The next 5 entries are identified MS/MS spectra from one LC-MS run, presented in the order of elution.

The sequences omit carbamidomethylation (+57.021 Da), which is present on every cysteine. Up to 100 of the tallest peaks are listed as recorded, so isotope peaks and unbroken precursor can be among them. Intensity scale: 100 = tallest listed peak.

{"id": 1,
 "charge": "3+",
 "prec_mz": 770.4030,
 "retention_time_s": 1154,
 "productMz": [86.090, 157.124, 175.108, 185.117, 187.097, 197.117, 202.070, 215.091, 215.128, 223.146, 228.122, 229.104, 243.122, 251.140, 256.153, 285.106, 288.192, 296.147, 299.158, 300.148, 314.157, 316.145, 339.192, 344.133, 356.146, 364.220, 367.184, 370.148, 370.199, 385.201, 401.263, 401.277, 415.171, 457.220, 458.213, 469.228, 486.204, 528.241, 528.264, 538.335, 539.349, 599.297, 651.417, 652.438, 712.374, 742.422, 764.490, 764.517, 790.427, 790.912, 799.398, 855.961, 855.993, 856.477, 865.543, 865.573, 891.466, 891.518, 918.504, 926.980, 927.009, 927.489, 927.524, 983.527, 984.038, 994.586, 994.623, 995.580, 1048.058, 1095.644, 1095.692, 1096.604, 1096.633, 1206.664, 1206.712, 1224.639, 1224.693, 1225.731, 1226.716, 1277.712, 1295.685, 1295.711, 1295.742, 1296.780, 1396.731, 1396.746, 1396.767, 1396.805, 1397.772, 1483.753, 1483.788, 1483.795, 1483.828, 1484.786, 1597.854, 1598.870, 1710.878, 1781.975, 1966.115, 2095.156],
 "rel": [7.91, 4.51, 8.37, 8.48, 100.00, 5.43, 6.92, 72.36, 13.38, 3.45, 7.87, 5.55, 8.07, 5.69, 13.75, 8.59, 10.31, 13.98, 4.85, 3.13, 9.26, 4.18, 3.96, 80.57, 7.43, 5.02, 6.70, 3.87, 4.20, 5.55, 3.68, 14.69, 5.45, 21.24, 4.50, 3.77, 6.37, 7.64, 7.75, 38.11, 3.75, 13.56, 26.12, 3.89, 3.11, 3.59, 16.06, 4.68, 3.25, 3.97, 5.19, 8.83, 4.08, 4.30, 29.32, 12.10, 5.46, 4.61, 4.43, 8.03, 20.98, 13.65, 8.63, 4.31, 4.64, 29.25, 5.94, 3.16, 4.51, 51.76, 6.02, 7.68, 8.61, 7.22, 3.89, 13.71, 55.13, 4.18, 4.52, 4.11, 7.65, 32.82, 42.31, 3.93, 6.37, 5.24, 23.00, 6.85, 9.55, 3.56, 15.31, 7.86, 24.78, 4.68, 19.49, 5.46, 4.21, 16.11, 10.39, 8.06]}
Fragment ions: y4 = 538.335 | y5 +L = 651.417 | y6 +L = 764.517 | y7 +T = 865.573 | y8 +E = 994.586 | y9 +T = 1095.644 | y10 +E = 1224.693 | y11 +A = 1295.742 | y12 +T = 1396.767 | y13 +S = 1483.828 | y13++ = 742.422 | y14 +N = 1597.854 | y15++ +I = 855.961 | y16 +A = 1781.975 | y17++ +A = 927.009 | y18 +I = 1966.115 | y19 +E = 2095.156 | y19++ = 1048.058 | b4 = 457.220 | b5 +A = 528.264 | b6 +A = 599.297 | b7 +I = 712.374 | y10-H2O = 1206.664 | y11-H2O = 1277.712 | y14-H2O++ = 790.427 | y14-NH3++ = 790.912 | y17-NH3++ = 918.504 | a3 = 316.145 | y12 iso1 = 1397.772 | y14 iso1 = 1598.870
Best candidate: DVEIAAINSTAETETLLHLIR - very strong, 99%
Intensity explained: 39%; Observed mass: 2308.187 Da; Residues the ladder does not order: D1-V2, H18-R21

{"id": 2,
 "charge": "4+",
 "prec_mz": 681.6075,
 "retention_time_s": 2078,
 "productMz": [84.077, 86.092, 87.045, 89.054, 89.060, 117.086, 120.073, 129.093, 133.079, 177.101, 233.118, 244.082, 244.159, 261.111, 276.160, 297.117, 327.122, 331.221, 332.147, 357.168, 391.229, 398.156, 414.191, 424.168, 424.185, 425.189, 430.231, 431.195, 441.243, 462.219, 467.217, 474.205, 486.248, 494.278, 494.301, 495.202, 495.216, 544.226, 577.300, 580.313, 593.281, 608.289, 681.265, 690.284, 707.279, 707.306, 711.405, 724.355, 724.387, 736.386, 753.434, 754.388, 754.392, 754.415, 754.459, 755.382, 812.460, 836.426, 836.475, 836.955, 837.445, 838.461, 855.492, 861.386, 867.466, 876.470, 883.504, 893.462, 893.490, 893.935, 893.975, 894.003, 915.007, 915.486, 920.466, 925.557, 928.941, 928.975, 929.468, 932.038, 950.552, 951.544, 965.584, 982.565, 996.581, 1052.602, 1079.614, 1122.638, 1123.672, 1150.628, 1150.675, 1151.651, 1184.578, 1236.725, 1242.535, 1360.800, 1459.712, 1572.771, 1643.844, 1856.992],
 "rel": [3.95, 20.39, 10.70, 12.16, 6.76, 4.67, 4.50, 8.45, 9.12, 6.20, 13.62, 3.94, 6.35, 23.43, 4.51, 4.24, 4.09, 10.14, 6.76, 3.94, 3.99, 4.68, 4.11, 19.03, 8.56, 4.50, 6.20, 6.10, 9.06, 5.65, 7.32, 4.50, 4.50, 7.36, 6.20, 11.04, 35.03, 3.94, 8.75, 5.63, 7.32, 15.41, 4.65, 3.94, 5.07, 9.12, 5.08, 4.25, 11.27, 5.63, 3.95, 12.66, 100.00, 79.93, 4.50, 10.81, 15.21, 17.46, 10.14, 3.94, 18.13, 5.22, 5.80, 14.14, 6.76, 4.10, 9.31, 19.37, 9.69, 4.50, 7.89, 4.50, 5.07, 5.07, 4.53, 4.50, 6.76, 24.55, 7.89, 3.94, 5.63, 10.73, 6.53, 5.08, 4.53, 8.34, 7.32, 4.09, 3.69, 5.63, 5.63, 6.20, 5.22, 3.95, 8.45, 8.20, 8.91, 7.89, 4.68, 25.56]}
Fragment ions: y4 = 494.301 | y6 +PY = 754.415 | y10 = 1151.651 | y16++ = 932.038 | b5 = 593.281 | b6 +N = 707.306 | b8 +PG = 861.386 | b8++ = 431.195 | b13 = 1459.712 | b16++ +LVN = 893.462 | b17 +A = 1856.992 | b17++ = 928.975 | y17-H2O++ = 951.544 | b6-NH3 = 690.284 | b17-NH3++ = 920.466 | int(PYY) = 424.185 | int(PYY) iso1 = 425.189 | b17++ iso1 = 929.468
Best candidate: FKGEMNPGITLRDLVNAIPYYAIK - strong, 90%
Intensity explained: 26%; Observed mass: 2722.401 Da; Residues the ladder does not order: F1-M5, P7-G8, I9-D13, V15-N16, P19-Y20, Y21-K24

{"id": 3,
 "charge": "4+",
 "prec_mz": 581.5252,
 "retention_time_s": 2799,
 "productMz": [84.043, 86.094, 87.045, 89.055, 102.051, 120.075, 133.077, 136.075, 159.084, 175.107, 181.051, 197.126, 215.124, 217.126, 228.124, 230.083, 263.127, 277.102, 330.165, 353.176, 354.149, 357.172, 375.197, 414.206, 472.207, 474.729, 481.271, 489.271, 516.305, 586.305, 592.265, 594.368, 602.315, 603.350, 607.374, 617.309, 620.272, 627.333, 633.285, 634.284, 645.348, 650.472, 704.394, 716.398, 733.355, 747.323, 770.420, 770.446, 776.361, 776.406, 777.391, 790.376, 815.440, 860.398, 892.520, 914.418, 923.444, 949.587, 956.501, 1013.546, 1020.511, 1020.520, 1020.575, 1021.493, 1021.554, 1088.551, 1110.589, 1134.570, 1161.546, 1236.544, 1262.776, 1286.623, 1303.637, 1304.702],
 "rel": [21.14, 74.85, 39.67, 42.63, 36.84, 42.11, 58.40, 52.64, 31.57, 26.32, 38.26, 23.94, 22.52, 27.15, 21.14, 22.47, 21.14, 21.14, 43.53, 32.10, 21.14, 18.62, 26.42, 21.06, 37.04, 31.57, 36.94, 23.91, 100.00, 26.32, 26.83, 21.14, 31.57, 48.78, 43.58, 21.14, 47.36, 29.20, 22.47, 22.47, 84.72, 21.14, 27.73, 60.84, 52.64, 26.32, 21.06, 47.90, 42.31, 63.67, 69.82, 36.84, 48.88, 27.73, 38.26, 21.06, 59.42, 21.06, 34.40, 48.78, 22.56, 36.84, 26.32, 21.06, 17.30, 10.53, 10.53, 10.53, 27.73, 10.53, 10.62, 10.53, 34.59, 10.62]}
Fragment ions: y4 = 516.305 | y5 +E = 645.348 | y6 +M = 776.406 | y7 +F = 923.444 | y8 +P = 1020.520 | b4 = 375.197 | b6 +NI = 602.315 | b8 +EE = 860.398 | b12 = 1303.637 | y5-H2O = 627.333 | b5-NH3 = 472.207 | Imm-E-H2O = 84.043 | Imm-L/I = 86.094
Best candidate: AGVFNIEELNTDPFMEELVR - strong, 90%
Intensity explained: 25%; Observed mass: 2322.072 Da; Residues the ladder does not order: A1-F4, N5-I6, L9-D12, E17-R20

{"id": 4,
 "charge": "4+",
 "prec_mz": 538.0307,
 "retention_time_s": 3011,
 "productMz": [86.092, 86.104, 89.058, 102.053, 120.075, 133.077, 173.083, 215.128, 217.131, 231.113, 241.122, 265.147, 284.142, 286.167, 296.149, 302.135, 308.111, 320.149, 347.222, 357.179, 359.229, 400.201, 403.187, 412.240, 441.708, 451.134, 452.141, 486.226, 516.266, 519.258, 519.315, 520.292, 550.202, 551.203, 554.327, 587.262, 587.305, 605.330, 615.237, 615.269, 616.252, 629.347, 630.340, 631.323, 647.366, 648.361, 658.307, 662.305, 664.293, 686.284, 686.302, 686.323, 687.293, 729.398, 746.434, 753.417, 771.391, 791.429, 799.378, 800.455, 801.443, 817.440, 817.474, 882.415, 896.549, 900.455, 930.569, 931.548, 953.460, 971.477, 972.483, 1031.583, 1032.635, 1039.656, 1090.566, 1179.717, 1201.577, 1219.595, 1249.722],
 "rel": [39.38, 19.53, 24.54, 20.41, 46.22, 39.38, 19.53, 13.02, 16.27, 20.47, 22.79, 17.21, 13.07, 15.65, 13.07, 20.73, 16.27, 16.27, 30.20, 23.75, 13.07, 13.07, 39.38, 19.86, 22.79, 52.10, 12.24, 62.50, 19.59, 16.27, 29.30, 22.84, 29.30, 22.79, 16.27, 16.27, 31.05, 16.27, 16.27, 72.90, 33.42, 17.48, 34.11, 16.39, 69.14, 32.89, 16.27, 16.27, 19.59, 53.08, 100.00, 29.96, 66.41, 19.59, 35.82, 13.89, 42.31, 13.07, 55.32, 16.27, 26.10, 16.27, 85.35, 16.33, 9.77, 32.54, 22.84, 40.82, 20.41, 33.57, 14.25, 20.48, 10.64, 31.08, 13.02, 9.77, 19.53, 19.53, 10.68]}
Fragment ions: y3 +LSK = 347.222 | y5 +TA = 519.315 | y6 +E = 648.361 | y9 +LAV = 931.548 | b3 +REA = 357.179 | b4 +E = 486.226 | b5 +E = 615.269 | b6 +A = 686.302 | y6-H2O = 630.340 | y6-NH3 = 631.323 | y7-H2O = 729.398 | y8-H2O = 800.455 | y8-NH3 = 801.443 | b8-NH3++ = 441.708 | a6 = 658.307 | int(ETA) = 302.135 | Imm-E = 102.053
Best candidate: REAEEAVNAFTLAVETALSK - strong, 90%
Intensity explained: 27%; Observed mass: 2148.094 Da; Residues the ladder does not order: R1-A3, V7-T11, L12-V14, T16-A17, L18-K20

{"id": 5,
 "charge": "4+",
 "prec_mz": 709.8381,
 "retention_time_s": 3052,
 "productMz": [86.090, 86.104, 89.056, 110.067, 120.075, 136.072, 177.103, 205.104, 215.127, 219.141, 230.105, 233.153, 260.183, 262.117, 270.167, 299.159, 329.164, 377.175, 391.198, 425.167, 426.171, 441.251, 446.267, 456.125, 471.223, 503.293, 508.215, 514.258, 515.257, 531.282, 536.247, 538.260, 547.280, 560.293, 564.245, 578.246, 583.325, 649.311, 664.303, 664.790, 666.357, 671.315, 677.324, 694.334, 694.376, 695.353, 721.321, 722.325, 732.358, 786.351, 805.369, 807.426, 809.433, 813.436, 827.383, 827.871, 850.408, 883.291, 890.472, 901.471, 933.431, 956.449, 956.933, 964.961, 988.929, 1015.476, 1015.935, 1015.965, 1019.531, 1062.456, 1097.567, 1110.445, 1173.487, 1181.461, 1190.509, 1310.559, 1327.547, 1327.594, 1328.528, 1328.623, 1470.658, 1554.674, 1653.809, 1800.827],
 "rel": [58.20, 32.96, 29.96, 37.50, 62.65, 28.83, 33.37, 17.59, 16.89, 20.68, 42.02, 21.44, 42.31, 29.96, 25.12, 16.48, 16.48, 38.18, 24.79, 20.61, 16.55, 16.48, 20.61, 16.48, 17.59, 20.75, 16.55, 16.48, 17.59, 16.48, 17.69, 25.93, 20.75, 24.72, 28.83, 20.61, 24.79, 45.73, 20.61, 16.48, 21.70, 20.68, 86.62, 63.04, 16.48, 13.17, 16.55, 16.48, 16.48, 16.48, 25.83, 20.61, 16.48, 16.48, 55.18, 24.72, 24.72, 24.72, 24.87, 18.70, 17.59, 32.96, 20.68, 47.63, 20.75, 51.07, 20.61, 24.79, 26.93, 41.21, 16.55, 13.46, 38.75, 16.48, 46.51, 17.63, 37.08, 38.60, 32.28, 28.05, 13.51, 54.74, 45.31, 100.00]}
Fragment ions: y9 = 1062.456 | y10 +Q = 1190.509 | y11 +H = 1327.594 | y11++ = 664.303 | y13 +NI = 1554.674 | y14++ +V = 827.383 | y15 +F = 1800.827 | y16++ +Q = 964.961 | y17++ +T = 1015.476 | y17+++ = 677.324 | b5 = 531.282 | b7 +YI = 807.426 | y10-NH3 = 1173.487 | y11-NH3 = 1310.559 | y16-NH3++ = 956.449 | b5-NH3 = 514.258 | b8-H2O = 890.472 | b9-NH3 = 1019.531 | a5 = 503.293 | int(NYI) = 391.198
Best candidate: VGIFNYITQFVNIHQDEEDENALK - strong, 90%
Intensity explained: 33%; Observed mass: 2835.323 Da; Residues the ladder does not order: V1-N5, Y6-I7, N12-I13, D16-K24

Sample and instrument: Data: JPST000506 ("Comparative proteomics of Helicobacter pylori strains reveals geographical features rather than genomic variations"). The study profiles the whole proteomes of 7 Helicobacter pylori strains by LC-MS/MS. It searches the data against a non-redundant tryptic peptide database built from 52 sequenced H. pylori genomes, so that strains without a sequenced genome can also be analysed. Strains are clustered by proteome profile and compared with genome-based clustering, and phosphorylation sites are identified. The peptides come from proteins digested with trypsin.